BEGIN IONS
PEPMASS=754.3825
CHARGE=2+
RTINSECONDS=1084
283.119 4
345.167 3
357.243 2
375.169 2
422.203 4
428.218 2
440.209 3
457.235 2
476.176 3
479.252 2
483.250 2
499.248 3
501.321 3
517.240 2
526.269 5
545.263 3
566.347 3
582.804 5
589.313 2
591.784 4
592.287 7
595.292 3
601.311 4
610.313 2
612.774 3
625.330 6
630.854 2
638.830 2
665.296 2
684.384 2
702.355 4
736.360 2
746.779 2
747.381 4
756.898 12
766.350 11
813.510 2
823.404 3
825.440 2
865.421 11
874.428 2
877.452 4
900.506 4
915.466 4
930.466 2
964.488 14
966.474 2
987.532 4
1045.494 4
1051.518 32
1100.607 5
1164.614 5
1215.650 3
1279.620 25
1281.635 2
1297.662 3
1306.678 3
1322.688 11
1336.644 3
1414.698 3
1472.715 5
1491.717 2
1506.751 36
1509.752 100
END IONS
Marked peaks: {"y5": 665.296, "y6 +T": 766.350, "y7 +V": 865.421, "y8 +V": 964.488, "y9 +S": 1051.518, "y9++": 526.269, "y10 +L": 1164.614, "y10++": 582.804, "y12 +GT": 1322.688, "b5": 457.235, "y6-CH4SO": 702.355, "y10-CH4SO": 1100.607, "b5-NH3": 440.209, "b7-H2O": 625.330, "b9-H2O": 825.440}
Candidate sequences:
- GQGTLSVVTM[+15.9949]YHAK 99%
PTMs: oxidation on M10
Monoisotopic mass: 1506.7501 Da
Precursor mass error: +0.3 ppm
Backbone bonds with an ion: 7 of 13
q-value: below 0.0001
Source protein: Complement C3 (C3, P01024)
Observed mass: 1506.750 Da

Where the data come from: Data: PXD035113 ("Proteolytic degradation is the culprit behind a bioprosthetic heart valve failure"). Sample from Homo sapiens. Digestion of the proteins employed trypsin. These spectra were measured on maXis.